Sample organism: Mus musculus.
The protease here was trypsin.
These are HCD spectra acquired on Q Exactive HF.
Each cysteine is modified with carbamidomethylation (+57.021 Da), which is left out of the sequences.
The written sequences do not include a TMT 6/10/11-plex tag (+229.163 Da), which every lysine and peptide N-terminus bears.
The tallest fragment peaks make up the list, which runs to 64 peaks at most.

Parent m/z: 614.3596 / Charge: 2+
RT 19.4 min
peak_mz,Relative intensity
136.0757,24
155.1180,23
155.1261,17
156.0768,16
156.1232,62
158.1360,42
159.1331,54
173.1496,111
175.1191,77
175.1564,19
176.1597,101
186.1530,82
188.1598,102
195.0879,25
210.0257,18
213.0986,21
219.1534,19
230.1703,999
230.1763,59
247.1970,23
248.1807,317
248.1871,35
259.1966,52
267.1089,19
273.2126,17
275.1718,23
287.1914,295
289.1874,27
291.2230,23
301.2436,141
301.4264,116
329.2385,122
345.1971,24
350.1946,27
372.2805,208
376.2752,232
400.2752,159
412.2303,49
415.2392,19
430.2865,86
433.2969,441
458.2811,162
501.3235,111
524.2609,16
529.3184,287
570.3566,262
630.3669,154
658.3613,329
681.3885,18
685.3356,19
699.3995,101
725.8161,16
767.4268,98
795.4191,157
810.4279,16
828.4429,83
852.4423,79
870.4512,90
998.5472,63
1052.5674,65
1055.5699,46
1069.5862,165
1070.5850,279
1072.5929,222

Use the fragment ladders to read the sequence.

The precursor m/z of 614.3596 at charge 2+ translates to a neutral mass of 1226.705 Da.

y series (read from the C-terminus; start 19.018, water plus a proton):
y1 376.2752: +357.2574 = K(+229.16)
y2 433.2969: +57.0217 = G
y3 570.3566: +137.0597 = H
y4 699.3995: +129.0429 = E
y5 828.4429: +129.0434 = E
Last y ion to MH+: 399.27 = a gap that may be A + V, or G + L/I, after taking off the terminal +229.16 (this step gives no order)

From a start of one proton (1.007), the b ions read from the N-terminal end:
b1 287.1914: +286.1841 = G with the terminal +229.16
b2 400.2752: +113.0838 = L/I
b3 529.3184: +129.0432 = E
b4 658.3613: +129.0429 = E
b5 795.4191: +137.0578 = H
b6 852.4423: +57.0232 = G
End of the b ladder to MH+ - H2O: 357.26 = K(+229.16)

Assigned peptide GIEEHGK, theoretical mass 1226.702 Da. Caveat: nothing in these steps tells L from I.

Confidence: 99%
Peak identities:
mz,ion
230.1703,whole tag
259.1966,a_1
287.1914,b_1
372.2805,a_2
376.2752,y_1
400.2752,b_2
433.2969,y_2
501.3235,a_3
529.3184,b_3
570.3566,y_3
630.3669,a_4
658.3613,b_4
681.3885,y_4-H2O
699.3995,y_4
767.4268,a_5
795.4191,b_5
810.4279,y_5-H2O
828.4429,y_5
852.4423,b_6